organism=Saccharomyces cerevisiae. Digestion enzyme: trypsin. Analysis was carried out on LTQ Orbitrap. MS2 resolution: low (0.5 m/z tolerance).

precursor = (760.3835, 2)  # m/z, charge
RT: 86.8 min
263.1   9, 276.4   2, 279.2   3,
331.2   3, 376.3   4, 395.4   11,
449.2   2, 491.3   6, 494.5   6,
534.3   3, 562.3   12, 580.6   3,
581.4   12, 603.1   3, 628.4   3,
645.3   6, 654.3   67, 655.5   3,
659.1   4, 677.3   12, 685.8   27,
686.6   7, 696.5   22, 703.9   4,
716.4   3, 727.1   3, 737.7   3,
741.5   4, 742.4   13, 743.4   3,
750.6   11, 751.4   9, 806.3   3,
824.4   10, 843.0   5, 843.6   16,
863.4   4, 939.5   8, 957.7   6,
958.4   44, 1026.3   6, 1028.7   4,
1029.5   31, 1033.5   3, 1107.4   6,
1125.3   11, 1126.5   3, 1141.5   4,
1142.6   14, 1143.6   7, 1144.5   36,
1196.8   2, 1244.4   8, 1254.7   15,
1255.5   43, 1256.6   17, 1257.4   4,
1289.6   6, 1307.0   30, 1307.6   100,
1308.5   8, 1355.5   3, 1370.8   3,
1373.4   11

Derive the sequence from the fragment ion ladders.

Precursor at m/z 760.3835 and 2+, hence neutral mass 1518.752 Da.

y ladder (C-terminus first), start = water + proton (19.018):
y ion 395.4: +376.4 = an unresolved gap
y ion 494.5: +99.1 = V
y ion 581.4: +86.9 = S
y ion 696.5: +115.1 = D
y ion 843.6: +147.1 = F
y ion 958.4: +114.8 = D
y ion 1029.5: +71.1 = A
y ion 1144.5: +115.0 = D
y ion 1307.6: +163.1 = Y
Last y ion to MH+: 212.2 = a gap that could be D + P, or L/I + V

The b series goes from the N-terminus, and its starting value is a proton (1.007):
b ion 376.3: +375.3 = an unresolved gap
b ion 491.3: +115.0 = D
b ion 562.3: +71.0 = A
b ion 677.3: +115.0 = D
b ion 824.4: +147.1 = F
b ion 939.5: +115.1 = D
b ion 1026.3: +86.8 = S

These steps get as far as [212.2 Da]YDADFDSV[376.4 Da], leaving the gaps open.

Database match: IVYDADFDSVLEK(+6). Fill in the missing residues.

IV weighs 212.152, for the gap of 212.2.
LEK(+6) weighs 376.242, for the gap of 376.4.
Whole peptide: calculated 1518.755 Da, measured 1518.752.

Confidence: almost certain
Interpreted peaks: 395.4: y3 +LEK(+6); 494.5: y4 +V; 581.4: y5 +S; 696.5: y6 +D; 843.6: y7 +F; 958.4: y8 +D; 1029.5: y9 +A; 1144.5: y10 +D; 1307.6: y11 +Y; 654.3: y11^2; 703.9: y12^2 +V; 376.3: b3 +IVY; 491.3: b4 +D; 562.3: b5 +A; 677.3: b6 +D; 824.4: b7 +F; 939.5: b8 +D; 1026.3: b9 +S; 1289.6: y11-H2O; 806.3: b7-H2O; 1107.4: b10-H2O; 534.3: a5; 1308.5: y11 isotope